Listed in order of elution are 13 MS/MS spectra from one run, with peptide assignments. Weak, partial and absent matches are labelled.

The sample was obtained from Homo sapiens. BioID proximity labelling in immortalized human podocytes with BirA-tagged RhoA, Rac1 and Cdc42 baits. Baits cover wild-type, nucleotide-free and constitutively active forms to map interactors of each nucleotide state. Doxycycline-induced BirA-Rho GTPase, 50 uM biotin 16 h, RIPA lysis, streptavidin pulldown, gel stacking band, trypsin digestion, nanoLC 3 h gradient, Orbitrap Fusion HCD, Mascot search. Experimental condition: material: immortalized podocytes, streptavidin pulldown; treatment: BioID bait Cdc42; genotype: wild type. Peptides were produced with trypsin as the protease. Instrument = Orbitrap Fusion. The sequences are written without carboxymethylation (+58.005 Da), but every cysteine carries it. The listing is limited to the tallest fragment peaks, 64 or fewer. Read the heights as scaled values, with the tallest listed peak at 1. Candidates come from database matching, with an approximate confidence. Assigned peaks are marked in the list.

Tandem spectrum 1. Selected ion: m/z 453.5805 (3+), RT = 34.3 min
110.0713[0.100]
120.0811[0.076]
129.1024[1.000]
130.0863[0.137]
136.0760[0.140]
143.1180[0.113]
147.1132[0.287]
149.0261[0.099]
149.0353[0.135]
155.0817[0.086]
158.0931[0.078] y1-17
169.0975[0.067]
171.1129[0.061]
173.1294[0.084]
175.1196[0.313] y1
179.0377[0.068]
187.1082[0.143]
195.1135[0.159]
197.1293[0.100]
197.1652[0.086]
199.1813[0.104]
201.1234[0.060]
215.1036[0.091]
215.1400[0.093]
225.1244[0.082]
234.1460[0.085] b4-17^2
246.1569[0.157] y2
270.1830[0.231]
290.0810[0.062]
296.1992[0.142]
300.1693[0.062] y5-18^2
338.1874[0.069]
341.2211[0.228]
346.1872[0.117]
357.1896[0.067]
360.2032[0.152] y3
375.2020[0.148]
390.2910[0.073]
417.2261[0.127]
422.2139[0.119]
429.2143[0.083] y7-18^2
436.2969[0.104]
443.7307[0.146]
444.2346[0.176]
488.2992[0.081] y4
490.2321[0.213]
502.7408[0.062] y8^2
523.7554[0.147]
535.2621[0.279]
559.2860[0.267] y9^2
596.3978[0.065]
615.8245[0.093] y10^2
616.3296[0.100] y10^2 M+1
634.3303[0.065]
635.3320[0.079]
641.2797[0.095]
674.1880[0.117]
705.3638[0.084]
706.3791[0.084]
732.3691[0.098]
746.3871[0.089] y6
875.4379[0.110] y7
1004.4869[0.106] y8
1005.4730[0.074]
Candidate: KLLEEEEKNAR [near certain]
Mass error: -0.3 ppm
Species: Homo sapiens
Neutral mass: 1357.720 Da

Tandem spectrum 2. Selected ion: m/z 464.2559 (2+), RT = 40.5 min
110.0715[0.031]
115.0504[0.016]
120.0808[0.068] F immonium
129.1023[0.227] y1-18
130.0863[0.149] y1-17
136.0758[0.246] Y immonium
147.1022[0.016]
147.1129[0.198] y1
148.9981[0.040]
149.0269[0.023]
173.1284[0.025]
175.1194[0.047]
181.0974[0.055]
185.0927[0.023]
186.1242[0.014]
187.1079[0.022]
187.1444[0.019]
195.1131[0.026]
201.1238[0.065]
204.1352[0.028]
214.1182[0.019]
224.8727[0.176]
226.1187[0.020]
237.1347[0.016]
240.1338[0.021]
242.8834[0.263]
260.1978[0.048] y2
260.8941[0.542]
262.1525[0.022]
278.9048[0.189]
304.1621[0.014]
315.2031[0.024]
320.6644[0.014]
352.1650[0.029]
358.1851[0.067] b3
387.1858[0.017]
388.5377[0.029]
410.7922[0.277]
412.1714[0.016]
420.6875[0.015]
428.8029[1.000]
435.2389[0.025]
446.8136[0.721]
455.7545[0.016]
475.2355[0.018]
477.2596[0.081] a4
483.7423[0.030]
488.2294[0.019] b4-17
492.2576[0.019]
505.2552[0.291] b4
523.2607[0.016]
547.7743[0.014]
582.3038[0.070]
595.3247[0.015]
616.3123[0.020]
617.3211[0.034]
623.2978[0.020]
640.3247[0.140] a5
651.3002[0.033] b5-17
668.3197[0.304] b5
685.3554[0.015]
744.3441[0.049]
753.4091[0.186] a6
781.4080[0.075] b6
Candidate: RSNFYIK [very likely]
Mass error: -0.2 ppm
Neutral mass: 926.497 Da

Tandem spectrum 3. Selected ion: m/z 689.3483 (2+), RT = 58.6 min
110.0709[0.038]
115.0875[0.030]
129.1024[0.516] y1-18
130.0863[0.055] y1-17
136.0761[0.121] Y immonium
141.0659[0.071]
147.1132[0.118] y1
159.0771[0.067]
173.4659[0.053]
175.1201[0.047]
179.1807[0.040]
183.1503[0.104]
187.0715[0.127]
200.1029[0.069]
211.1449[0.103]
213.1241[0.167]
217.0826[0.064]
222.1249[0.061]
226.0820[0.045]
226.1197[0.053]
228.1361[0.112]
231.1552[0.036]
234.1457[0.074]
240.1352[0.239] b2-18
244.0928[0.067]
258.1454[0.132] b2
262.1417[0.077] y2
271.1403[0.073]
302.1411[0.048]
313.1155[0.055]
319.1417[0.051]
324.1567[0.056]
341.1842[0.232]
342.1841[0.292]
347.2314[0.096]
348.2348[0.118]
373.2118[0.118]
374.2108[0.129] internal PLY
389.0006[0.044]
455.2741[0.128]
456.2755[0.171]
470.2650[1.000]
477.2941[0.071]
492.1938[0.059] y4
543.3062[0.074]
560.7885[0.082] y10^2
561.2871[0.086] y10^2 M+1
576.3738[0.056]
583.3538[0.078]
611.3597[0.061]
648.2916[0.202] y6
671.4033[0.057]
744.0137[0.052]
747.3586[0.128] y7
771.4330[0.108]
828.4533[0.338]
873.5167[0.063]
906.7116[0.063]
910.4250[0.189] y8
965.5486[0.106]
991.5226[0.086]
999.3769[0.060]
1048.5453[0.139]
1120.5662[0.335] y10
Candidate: KEPLYVGVDDDK [near certain]
Mass error: -0.2 ppm
Species: Homo sapiens
Neutral mass: 1376.682 Da
Looks chimeric with: ADGSGYGSTLPPEK, charge 2, m/z 689.83; its peaks: 187.0715 -> b2, 244.0928 -> b3, 373.2118 -> y3, 470.2650 -> y4, 583.3538 -> y5, 771.4330 -> y7, 828.4533 -> y8, 991.5226 -> y9, 1048.5453 -> y10

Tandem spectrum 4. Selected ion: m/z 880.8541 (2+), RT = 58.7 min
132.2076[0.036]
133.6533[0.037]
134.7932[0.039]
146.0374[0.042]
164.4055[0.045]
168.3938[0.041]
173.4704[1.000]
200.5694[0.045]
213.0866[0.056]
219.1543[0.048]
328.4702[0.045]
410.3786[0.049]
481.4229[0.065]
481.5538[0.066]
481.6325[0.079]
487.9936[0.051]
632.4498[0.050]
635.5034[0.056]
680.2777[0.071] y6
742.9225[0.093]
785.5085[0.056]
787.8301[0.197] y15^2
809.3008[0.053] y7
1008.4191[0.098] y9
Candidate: ADPDGPEAQAEACSGER [very likely]
Mass error: -1.1 ppm
Species: Homo sapiens
Neutral mass: 1759.694 Da

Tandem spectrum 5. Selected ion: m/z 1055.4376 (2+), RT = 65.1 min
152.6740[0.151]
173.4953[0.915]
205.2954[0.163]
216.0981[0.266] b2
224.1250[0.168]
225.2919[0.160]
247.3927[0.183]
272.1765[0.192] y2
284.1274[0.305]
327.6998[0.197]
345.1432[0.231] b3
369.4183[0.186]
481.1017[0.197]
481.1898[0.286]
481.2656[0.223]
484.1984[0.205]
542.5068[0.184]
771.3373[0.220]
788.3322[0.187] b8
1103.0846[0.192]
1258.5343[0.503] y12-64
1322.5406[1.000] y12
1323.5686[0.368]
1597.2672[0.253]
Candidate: SQEATEAAPSCVGDM(+15.99)ADTPR [toss-up]
Neutral mass: 2108.861 Da

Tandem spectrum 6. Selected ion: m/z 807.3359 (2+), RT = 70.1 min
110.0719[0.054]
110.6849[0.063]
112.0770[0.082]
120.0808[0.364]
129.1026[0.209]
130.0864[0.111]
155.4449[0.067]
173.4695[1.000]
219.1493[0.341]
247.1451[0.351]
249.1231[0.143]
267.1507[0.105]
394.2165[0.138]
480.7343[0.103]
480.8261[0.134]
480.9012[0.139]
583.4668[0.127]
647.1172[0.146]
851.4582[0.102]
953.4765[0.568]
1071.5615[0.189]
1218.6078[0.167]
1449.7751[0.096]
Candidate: KNDDGWYEGVCNR [toss-up]
Neutral mass: 1612.657 Da

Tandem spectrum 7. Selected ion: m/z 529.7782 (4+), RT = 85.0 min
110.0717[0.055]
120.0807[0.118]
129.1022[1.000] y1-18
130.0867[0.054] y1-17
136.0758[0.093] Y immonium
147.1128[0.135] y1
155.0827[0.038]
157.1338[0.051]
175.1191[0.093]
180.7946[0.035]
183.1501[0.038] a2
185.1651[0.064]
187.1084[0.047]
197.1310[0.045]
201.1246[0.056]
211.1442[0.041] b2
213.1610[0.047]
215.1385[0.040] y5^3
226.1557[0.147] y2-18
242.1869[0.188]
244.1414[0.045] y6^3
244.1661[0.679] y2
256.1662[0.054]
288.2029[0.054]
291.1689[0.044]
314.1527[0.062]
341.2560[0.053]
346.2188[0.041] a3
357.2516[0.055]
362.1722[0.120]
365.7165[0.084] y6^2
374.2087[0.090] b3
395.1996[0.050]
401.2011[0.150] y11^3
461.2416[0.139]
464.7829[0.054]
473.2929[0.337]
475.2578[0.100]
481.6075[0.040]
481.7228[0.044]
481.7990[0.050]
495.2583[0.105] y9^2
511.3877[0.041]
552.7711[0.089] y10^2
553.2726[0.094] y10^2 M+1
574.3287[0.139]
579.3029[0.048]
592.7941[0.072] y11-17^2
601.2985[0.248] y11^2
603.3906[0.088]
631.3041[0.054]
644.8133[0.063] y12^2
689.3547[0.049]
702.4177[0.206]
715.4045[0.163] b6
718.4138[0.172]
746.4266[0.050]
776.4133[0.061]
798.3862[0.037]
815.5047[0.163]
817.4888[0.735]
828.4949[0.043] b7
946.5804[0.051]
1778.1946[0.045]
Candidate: LPYLVELSPDGSDSRDKPK [near certain]
Mass error: -0.5 ppm
Neutral mass: 2115.084 Da
Looks chimeric with: IKVDFVIPK, charge 2, m/z 529.83; its peaks: 242.1869 -> b2, 341.2560 -> b3, 357.2516 -> y3, 603.3906 -> y5, 702.4177 -> b6, 718.4138 -> y6, 815.5047 -> b7, 817.4888 -> y7

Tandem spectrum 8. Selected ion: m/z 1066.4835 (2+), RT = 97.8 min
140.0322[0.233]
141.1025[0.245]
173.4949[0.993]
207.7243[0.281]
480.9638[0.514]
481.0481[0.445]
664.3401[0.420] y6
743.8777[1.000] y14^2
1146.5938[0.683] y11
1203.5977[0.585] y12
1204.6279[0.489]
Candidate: EATNDDPWGPSGQLM(+15.99)GEIAK [toss-up]
Neutral mass: 2130.952 Da

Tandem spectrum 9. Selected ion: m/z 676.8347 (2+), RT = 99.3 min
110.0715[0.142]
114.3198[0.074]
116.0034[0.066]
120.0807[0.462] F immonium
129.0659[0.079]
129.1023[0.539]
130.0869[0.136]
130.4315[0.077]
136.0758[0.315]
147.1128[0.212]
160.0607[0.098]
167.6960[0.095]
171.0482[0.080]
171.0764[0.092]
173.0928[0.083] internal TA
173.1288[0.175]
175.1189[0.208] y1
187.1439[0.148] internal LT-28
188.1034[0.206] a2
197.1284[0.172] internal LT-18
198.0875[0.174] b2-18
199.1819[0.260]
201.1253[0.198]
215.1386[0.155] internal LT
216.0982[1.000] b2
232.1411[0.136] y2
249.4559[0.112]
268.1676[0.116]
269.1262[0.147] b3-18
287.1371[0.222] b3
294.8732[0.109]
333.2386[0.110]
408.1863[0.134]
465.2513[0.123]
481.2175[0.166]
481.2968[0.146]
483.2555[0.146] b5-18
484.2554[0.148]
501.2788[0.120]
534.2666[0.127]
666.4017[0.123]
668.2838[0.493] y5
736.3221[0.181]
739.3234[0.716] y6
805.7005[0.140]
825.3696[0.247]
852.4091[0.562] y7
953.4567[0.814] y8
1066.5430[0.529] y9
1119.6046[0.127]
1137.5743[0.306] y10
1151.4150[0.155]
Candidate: NTALTLACFQGR [near certain]
Mass error: -0.4 ppm
Neutral mass: 1351.655 Da

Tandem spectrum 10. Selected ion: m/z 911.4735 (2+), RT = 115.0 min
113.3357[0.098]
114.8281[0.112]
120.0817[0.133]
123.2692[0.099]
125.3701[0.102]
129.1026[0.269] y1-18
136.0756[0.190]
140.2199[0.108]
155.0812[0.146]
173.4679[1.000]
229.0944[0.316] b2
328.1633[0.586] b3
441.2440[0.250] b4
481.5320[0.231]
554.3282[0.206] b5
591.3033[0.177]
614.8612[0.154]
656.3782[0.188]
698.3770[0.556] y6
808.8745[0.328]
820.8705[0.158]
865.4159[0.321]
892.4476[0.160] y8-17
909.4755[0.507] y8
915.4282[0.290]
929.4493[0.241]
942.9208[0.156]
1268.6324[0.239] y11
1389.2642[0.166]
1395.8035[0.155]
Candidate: NNVLIVCVPNPPIDEK [very likely]
Mass error: -1.0 ppm
Species: Homo sapiens
Neutral mass: 1820.932 Da

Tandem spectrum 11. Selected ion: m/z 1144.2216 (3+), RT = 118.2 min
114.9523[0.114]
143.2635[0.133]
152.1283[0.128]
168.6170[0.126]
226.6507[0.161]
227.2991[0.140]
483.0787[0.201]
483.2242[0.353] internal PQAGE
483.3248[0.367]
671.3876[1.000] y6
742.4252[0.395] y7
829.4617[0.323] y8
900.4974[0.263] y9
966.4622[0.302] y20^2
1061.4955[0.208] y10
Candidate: VLSSCPQAGEATLLAPSTEAGGGLTCASAPQGTLR [toss-up]
Neutral mass: 3429.643 Da

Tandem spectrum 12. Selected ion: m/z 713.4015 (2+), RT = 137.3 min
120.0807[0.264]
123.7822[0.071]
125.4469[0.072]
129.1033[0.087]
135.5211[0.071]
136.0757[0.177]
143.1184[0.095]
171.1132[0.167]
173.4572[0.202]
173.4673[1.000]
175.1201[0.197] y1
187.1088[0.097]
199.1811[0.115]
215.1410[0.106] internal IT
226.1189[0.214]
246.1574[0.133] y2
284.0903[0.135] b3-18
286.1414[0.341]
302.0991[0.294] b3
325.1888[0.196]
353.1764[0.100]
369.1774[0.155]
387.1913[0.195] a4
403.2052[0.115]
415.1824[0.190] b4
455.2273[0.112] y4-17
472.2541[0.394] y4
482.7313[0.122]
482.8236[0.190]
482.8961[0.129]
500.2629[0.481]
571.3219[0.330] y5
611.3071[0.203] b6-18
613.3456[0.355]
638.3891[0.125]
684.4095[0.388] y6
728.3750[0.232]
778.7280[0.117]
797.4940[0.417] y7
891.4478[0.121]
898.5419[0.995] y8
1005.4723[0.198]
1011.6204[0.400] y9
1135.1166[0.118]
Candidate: EGDLITLLVPEAR [near certain]
Mass error: +0.7 ppm
Species: Homo sapiens
Neutral mass: 1424.788 Da
Looks chimeric with: GLDVPQVSLIINYDLPNNR, charge 3, m/z 714.05; its peaks: 171.1132 -> b2, 286.1414 -> b3, 403.2052 -> y3, 500.2629 -> y4, 613.3456 -> y5, 728.3750 -> y6

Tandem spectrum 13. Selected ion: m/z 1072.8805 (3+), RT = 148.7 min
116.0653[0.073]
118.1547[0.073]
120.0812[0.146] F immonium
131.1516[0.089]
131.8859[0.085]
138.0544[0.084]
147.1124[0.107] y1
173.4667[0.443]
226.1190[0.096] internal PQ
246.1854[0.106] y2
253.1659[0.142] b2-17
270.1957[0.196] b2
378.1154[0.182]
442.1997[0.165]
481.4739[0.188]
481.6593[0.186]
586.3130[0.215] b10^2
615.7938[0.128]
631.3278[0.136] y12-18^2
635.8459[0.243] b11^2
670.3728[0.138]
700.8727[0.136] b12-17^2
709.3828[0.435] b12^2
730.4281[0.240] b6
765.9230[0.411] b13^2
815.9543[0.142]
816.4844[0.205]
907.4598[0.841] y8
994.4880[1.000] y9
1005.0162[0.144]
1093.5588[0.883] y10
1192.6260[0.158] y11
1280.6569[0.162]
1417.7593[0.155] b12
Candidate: LRPLSYPQTDVFLVCFSVVSPSSFENVK [very likely]
Mass error: -0.5 ppm
Species: Homo sapiens
Neutral mass: 3215.620 Da